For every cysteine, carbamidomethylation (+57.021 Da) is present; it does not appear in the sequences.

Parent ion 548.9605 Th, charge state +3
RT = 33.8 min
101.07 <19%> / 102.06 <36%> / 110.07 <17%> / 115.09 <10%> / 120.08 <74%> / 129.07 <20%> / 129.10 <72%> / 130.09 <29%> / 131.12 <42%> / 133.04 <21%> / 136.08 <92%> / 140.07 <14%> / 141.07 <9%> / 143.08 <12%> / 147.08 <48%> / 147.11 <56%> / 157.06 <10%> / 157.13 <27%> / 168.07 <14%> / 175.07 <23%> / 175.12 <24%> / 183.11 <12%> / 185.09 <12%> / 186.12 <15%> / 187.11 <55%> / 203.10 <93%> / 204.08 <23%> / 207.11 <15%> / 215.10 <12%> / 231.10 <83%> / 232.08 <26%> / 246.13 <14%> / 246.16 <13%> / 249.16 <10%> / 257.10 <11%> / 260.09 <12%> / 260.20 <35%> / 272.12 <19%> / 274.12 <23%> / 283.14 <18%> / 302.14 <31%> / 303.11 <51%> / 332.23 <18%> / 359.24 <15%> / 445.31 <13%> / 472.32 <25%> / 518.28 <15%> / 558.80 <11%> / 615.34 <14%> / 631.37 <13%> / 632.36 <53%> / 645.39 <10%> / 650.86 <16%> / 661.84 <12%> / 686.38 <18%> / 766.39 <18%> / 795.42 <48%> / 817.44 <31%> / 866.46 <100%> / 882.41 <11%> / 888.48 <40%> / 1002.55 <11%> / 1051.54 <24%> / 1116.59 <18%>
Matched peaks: 147.11 (y1+), 260.20 (y2+), 518.28 (y4+), 631.37 (y5+), 1002.55 (y8+), 1116.59 (y9+), 558.80 (y9++), 615.34 (y10++), 650.86 (y11++), 686.38 (y12++), 766.39 (y13++), 274.12 (b2+), 129.10 (y1-H2O+), 130.09 (y1-NH3+), 246.13 (a2+), 101.07 (immonium Q), 102.06 (immonium E), 133.04 (immonium C(cam))
Interpretation: ICAALNDQKIEEIK
How sure: 0.99
PTMs: only the fixed ones
Molecular formula: C70H121N19O24S
Intensity explained: 25%
Source protein: Methyltransferase-like protein 27 (LOC116301139, A0A6P8IHB2)
Protein positions: 114-127
Neutral mass: 1643.860 Da
Termini: one end was not made by the enzyme
Order taken from the database: D7-K9

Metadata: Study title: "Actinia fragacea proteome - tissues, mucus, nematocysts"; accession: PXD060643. Species of origin: Actinia fragacea. Experimental condition: extract: SDT buffer protein extract, trypsin digest. Digest: trypsin. Fragmentation by HCD; spectra measured on Q Exactive HF.